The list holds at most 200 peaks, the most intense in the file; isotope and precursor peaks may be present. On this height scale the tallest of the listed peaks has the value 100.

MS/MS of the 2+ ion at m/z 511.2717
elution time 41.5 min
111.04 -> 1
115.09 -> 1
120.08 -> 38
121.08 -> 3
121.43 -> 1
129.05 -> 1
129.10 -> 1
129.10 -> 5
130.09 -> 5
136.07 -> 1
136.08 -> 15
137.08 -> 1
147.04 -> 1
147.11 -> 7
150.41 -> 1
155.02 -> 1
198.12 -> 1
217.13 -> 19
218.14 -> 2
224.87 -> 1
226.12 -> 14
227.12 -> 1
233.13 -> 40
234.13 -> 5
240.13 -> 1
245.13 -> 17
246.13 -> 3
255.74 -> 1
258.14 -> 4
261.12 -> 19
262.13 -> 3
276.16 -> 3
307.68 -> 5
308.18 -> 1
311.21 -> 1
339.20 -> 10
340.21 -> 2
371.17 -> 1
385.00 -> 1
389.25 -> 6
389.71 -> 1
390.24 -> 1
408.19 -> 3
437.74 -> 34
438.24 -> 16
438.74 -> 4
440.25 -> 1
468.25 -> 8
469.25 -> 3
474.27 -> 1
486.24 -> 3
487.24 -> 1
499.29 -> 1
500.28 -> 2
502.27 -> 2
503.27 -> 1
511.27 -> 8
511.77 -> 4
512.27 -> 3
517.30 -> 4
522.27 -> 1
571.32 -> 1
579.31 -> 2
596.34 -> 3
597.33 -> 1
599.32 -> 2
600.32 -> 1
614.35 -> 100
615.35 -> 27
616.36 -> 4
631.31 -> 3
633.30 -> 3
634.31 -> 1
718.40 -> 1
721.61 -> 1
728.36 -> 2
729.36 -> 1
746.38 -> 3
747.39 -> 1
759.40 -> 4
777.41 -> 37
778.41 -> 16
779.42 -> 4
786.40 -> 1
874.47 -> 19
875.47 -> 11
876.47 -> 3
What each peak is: 147.11 y_1 +K; 276.16 y_2 +Q[Deamidated]; 517.30 y_4 +QI; 614.35 y_5 +P; 307.68 y_5²⁺; 777.41 y_6 +Y; 874.47 y_7 +P; 437.74 y_7²⁺; 245.13 b_2 +FP; 408.19 b_3 +Y; 633.30 b_5 +PQ; 746.38 b_6 +I; 129.10 y_1-H2O; 130.09 y_1-NH3; 258.14 y_2-H2O; 499.29 y_4-H2O; 500.28 y_4-NH3; 217.13 a_2; 502.27 prec-H2O²⁺; 511.27 prec²⁺; 198.12 int PQ-CO; 226.12 int PQ; 233.13 int PY-CO; 261.12 int PY; 339.20 int PQI; 468.25 int PQIQ[Deamidated]; 599.32 int PYPQI; 728.36 int PYPQIQ[Deamidated]; 120.08 F immonium; 136.08 Y immonium; 121.08 F immonium 13C; 137.08 Y immonium 13C; 218.14 a_2 13C; 227.12 int PQ 13C; 234.13 int PY-CO 13C; 246.13 b_2 13C; 262.13 int PY 13C; 308.18 y_5²⁺ 13C; 340.21 int PQI 13C; 438.24 y_7²⁺ 13C; 438.74 y_7²⁺ 13C2; 469.25 int PQIQ[Deamidated] 13C; 511.77 prec²⁺ 13C; 512.27 prec²⁺ 13C2; 600.32 int PYPQI 13C; 615.35 y_5 13C; 616.36 y_5 13C2; 634.31 b_5 13C; 729.36 int PYPQIQ[Deamidated] 13C; 747.39 b_6 13C; 778.41 y_6 13C; 779.42 y_6 13C2; 875.47 y_7 13C; 876.47 y_7 13C2
Rank 1: FPYPQIQ[Deamidated]K
Reliability: 0.99
Modifications: deamidation on Q7 | Elemental formula: C50H72N10O13 | Error: +0.8 ppm | Share of listed intensity explained: 94% | Bond coverage: 7 of 7 | Organism: Homo sapiens | Residues whose order the peaks leave open: none

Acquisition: The sample derives from Homo sapiens. The protein sample was treated with trypsin for digestion. The experiment used HCD for fragmentation.